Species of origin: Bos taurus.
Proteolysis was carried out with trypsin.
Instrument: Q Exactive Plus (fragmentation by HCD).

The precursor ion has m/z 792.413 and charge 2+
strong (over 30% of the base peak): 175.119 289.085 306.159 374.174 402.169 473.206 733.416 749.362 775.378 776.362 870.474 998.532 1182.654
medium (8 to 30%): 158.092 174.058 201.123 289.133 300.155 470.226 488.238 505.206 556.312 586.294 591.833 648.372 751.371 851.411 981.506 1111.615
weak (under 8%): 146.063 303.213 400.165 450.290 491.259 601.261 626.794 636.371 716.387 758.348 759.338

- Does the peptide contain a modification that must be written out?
  Yes, list acetylation on the N-terminus.

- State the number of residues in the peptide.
  12 amino acid residues.

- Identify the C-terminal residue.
  R, that is, arginine.

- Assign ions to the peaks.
  146.063: a1 | 158.092: y1-17 | 174.058: b1 | 175.119: y1 | 289.085: b2 | 300.155: internal DIA | 303.213: y2 | 374.174: a3 | 402.169: b3 | 473.206: b4 | 491.259: y7-17^2+ | 556.312: y8^2+ | 586.294: b5 | 591.833: y9^2+ | 648.372: y10^2+ | 716.387: y5-17 | 733.416: y5 | 851.411: b7 | 870.474: y6 | 981.506: y7-17 | 998.532: y7 | 1111.615: y8 | 1182.654: y9

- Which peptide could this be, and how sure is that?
  [+42.0106]-MDIAIQHPWFKR
Conf.: confident, 99%
Runners-up: none found